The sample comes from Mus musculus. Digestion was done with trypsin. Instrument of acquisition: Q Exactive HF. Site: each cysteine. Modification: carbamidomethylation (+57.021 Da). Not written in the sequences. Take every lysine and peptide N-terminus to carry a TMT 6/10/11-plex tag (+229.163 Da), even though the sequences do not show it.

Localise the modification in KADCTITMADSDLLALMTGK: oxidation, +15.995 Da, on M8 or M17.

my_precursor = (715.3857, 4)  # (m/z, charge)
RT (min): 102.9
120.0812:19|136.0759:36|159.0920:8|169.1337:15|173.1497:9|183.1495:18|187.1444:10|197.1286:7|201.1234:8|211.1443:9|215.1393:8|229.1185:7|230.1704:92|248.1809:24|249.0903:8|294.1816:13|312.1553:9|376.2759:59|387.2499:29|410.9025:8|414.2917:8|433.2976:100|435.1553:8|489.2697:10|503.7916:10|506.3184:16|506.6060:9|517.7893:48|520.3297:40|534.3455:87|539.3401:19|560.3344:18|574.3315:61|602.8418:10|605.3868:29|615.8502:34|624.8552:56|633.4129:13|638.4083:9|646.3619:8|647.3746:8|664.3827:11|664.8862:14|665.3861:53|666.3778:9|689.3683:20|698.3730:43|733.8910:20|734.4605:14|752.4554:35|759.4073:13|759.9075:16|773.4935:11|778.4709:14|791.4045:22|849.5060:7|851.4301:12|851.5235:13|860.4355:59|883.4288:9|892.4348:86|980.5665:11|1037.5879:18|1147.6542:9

M8, not M17, is consistent with y4 at 665.3861, b8++ at 698.3730 and b12++ at 892.4348. Result: site M8, KADCTITM(ox)ADSDLLALMTGK.

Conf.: almost certain
Identified fragments: y2 433.2976, intact tag 230.1704, y3 534.3455, b12++ 892.4348, b6++ 574.3315, y1 376.2759, b7++ 624.8552, y4 665.3861, b5++ 517.7893, b8++ 698.3730, b7-H2O++ 615.8502, b3++ 387.2499, b10++ 791.4045, b9++ 733.8910, b8-H2O++ 689.3683, y5 778.4709, b3 773.4935, int TI-CO 187.1444, b6 1147.6542, b12-H2O++ 883.4288, int TI 215.1393, int TM(ox) 249.0903, y4-H2O 647.3746, int TM(ox)AD 435.1553, int DL-CO 201.1234, y6 849.5060, int TI-H2O 197.1286, int DL 229.1185